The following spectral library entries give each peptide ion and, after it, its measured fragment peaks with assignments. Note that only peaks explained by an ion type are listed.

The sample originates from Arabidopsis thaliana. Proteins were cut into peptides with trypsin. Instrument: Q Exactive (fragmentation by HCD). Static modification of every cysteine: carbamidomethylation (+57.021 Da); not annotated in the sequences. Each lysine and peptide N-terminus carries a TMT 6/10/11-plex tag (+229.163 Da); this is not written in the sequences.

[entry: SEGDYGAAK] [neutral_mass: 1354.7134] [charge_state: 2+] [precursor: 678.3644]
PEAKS
m/z=136.075; y=12; label=Y immonium
m/z=230.170; y=686; label=intact tag
m/z=289.208; y=79; label=a1
m/z=292.129; y=11; label=int YGA
m/z=317.202; y=172; label=b1
m/z=376.275; y=321; label=y1
m/z=418.251; y=112; label=a2
m/z=428.232; y=12; label=b2-H2O
m/z=446.244; y=250; label=b2
m/z=447.312; y=239; label=y2
m/z=503.266; y=74; label=b3
m/z=518.350; y=122; label=y3
m/z=575.372; y=285; label=y4
m/z=600.286; y=31; label=b4-H2O
m/z=618.293; y=999; label=b4
m/z=669.360; y=262; label=precursor-H2O^2
m/z=738.435; y=745; label=y5
m/z=753.359; y=47; label=a5
m/z=781.356; y=171; label=b5
m/z=810.385; y=13; label=a6
m/z=835.447; y=20; label=y6-H2O
m/z=836.438; y=29; label=y6-NH3
m/z=838.378; y=198; label=b6
m/z=853.465; y=75; label=y6
m/z=881.421; y=108; label=a7
m/z=909.414; y=273; label=b7
m/z=952.455; y=42; label=a8
m/z=980.452; y=202; label=b8
m/z=1021.512; y=30; label=y8-H2O
m/z=1039.526; y=142; label=y8
Probability correct: 0.99

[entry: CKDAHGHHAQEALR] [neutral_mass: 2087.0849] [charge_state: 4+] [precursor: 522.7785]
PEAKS
m/z=110.071; y=999; label=H immonium
m/z=175.118; y=481; label=y1
m/z=230.168; y=280; label=intact tag
m/z=412.720; y=519; label=y7^2
m/z=431.743; y=396; label=b3^2
m/z=467.258; y=243; label=b4^2
m/z=481.257; y=217; label=y8^2
m/z=488.274; y=237; label=y4
m/z=501.256; y=255; label=y9-NH3^2
m/z=535.792; y=285; label=b5^2
m/z=564.304; y=238; label=b6^2
m/z=616.339; y=309; label=y5
m/z=632.835; y=481; label=b7^2
m/z=687.372; y=747; label=y6
Probability correct: 0.99

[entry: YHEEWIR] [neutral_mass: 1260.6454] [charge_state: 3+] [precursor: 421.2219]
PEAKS
m/z=110.071; y=25; label=H immonium
m/z=136.075; y=58; label=Y immonium
m/z=158.092; y=82; label=y1-NH3
m/z=159.091; y=357; label=W immonium
m/z=175.119; y=525; label=y1
m/z=229.131; y=35; label=y3-NH3^2
m/z=230.170; y=576; label=intact tag
m/z=231.098; y=34; label=int EE-CO
m/z=239.112; y=12; label=int HE-CO
m/z=241.081; y=25; label=int EE-H2O
m/z=249.096; y=13; label=int HE-H2O
m/z=259.092; y=45; label=int EE
m/z=265.649; y=242; label=b2^2
m/z=267.108; y=25; label=int HE
m/z=271.176; y=162; label=y2-NH3
m/z=272.176; y=135; label=int WI-CO
m/z=288.134; y=50; label=int EW-CO
m/z=288.202; y=222; label=y2
m/z=298.118; y=46; label=int EW-H2O
m/z=300.170; y=33; label=int WI
m/z=316.126; y=59; label=int EW
m/z=330.171; y=124; label=b3^2
m/z=365.238; y=428; label=a1
m/z=378.138; y=13; label=int HEE-H2O
m/z=385.687; y=17; label=b4-H2O^2
m/z=393.233; y=999; label=b1
m/z=394.692; y=89; label=b4^2
m/z=396.148; y=12; label=int HEE
m/z=415.217; y=27; label=precursor-H2O^3
m/z=415.553; y=27; label=precursor-H2O^3 13C
m/z=427.161; y=42; label=int EEW-H2O
m/z=435.217; y=52; label=y6^2
m/z=445.171; y=31; label=int EEW
m/z=457.255; y=62; label=y3-NH3
m/z=474.282; y=455; label=y3
m/z=502.297; y=220; label=a2
m/z=530.292; y=562; label=b2
m/z=585.314; y=145; label=y4-H2O
m/z=603.324; y=415; label=y4
m/z=631.340; y=23; label=a3
m/z=659.335; y=74; label=b3
m/z=714.356; y=110; label=y5-H2O
m/z=732.367; y=347; label=y5
m/z=788.378; y=84; label=b4
m/z=869.426; y=30; label=y6
Probability correct: 0.99